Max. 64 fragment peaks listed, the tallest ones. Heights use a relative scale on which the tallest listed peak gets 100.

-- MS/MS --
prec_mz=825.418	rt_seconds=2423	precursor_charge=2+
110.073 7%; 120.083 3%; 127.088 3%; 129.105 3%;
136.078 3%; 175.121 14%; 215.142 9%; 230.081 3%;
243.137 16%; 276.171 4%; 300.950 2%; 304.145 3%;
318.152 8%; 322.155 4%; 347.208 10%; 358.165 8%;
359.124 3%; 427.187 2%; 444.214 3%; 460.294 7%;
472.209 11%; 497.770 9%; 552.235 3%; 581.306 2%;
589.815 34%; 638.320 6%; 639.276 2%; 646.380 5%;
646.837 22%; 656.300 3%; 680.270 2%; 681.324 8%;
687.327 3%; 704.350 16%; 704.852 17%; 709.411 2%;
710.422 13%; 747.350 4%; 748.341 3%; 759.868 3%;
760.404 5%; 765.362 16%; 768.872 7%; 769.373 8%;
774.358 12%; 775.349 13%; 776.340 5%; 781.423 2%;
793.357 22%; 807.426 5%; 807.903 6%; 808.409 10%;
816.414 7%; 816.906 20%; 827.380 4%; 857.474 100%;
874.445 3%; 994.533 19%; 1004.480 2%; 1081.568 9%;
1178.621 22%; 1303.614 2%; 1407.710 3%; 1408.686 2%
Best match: IEDNPSHPNWLATR [0.99]
Mods: none | Calculated monoisotopic mass: 1648.7958 Da | Intensity explained: 80% | Cleavages seen: 12 of 13 | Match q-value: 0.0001 | Organism: Leuconostoc gelidum | Precursor neutral mass: 1648.821 Da
Assigned peaks:
175.121 → y1
276.171 → y2
347.208 → y3
460.294 → y4
646.380 → y5
857.474 → y7
994.533 → y8
497.770 → y8 2+
1081.568 → y9
1178.621 → y10
589.815 → y10 2+
646.837 → y11 2+
704.350 → y12 2+
768.872 → y13 2+
243.137 → b2
358.165 → b3
472.209 → b4
656.300 → b6
793.357 → b7
1303.614 → b11
581.306 → y10-NH3 2+
638.320 → y11-NH3 2+
759.868 → y13-H2O 2+
552.235 → b5-NH3
639.276 → b6-NH3
775.349 → b7-H2O
215.142 → a2
444.214 → a4
765.362 → a7
816.414 → precursor-H2O 2+
816.906 → precursor-NH3 2+
230.081 → int DN
304.145 → int PSH-H2O
322.155 → int PSH
359.124 → int EDN
110.073 → imm(H)
704.852 → y12 2+ isotope
769.373 → y13 2+ isotope

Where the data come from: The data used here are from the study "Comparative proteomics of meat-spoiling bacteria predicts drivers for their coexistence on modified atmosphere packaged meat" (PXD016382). The sample: material: bacterial cells; medium: meat simulation medium; time: exponential growth phase. Protease for the digest: trypsin. Instrument and fragmentation method: Q Exactive HF-X, HCD.